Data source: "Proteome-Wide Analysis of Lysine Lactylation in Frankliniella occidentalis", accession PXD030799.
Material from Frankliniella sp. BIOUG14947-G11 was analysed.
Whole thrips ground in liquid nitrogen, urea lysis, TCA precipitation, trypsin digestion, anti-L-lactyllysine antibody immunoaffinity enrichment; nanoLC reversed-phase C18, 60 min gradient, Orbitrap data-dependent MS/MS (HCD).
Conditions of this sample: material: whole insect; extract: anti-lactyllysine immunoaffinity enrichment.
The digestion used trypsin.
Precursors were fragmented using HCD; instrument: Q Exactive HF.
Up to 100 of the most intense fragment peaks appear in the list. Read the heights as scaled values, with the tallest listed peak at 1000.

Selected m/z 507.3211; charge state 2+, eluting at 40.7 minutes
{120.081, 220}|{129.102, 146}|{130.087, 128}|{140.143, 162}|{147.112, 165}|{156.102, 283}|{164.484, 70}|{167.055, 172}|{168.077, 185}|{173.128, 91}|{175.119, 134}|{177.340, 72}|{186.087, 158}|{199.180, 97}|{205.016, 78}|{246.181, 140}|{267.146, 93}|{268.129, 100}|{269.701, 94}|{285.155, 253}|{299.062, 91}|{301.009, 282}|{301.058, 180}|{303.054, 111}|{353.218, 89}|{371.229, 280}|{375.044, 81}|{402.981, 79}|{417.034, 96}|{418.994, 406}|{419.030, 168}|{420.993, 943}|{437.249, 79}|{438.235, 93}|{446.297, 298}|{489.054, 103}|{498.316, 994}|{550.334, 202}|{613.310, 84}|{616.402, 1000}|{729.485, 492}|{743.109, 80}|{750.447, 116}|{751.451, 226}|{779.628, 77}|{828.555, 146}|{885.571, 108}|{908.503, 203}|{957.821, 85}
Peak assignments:
m/z 147.112: y1
m/z 246.181: y2
m/z 446.297: y3
m/z 616.402: y5
m/z 729.485: y6
m/z 828.555: y7
m/z 885.571: y8
m/z 186.087: b2
m/z 285.155: b3
m/z 129.102: y1-H2O
m/z 130.087: y1-NH3
m/z 168.077: b2-H2O
m/z 267.146: b3-H2O
m/z 268.129: b3-NH3
m/z 437.249: b5-H2O
m/z 438.235: b5-NH3
m/z 550.334: b6-H2O
m/z 750.447: b7-H2O
m/z 498.316: prec-H2O 2+
m/z 371.229: int GIK(lac)
Interpretation: QGVLGIK(lac)VK
Match probability: 0.90
PTMs: lactylation on K7; Elemental formula: C46H84N12O13; Calculated mass: 1012.6281 Da; Precursor error: -0.4 ppm; Intensity explained: 52%; Cleavages seen: 7 of 8; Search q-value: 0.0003; Precursor neutral mass: 1012.628 Da; Residues the ladder does not order: G5-I6